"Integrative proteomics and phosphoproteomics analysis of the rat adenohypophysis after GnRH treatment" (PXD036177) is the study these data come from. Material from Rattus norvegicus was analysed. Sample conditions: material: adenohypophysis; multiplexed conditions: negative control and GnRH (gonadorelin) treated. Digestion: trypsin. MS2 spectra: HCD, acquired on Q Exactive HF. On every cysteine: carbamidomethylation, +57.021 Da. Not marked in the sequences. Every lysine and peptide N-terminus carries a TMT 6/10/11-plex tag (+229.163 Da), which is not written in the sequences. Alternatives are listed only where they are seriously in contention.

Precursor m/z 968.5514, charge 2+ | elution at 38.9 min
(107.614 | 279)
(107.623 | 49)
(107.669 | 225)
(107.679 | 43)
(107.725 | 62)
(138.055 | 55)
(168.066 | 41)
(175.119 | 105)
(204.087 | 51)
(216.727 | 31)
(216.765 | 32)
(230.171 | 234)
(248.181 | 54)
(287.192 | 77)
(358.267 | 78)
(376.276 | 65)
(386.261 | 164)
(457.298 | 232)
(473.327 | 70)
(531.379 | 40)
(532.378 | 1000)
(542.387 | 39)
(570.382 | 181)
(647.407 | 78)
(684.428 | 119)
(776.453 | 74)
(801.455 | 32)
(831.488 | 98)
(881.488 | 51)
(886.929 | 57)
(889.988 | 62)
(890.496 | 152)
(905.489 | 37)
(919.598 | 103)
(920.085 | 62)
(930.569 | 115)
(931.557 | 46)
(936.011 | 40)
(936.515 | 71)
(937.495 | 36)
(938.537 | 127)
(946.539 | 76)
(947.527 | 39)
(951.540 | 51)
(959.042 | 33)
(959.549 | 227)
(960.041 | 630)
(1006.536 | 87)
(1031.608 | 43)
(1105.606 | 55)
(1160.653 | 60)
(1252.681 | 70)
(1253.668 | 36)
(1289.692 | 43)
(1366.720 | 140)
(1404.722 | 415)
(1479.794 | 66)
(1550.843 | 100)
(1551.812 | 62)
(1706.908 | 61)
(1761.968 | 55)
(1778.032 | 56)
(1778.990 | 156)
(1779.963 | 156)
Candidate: GVAINFVTEEDKR 99%
PTMs: only the fixed ones | Monoisotopic mass: 1935.0831 Da | Precursor mass error: +2.6 ppm | Matched intensity: 64% | Backbone bonds with an ion: 12 of 12 | Taxon: Rattus norvegicus | Order not shown by the fragments: none
Annotation: 532.38 [y2], 960.04 [parent-NH3^2], 1404.72 [b11], 230.17 [intact tag], 457.30 [b3], 959.55 [parent-H2O^2], 570.38 [b4], 386.26 [b2], 1366.72 [y9], 684.43 [b5], 930.57 [b7], 175.12 [y1], 1550.84 [y11], 831.49 [b6], 1006.54 [y6], 647.41 [y3], 358.27 [a2], 287.19 [b1], 776.45 [y4], 1252.68 [y8], 1479.79 [y10], 1160.65 [b9], 1105.61 [y7], 1761.97 [b12], 881.49 [b12^2], 1289.69 [b10], 1031.61 [b8], 542.39 [a4], 905.49 [y5]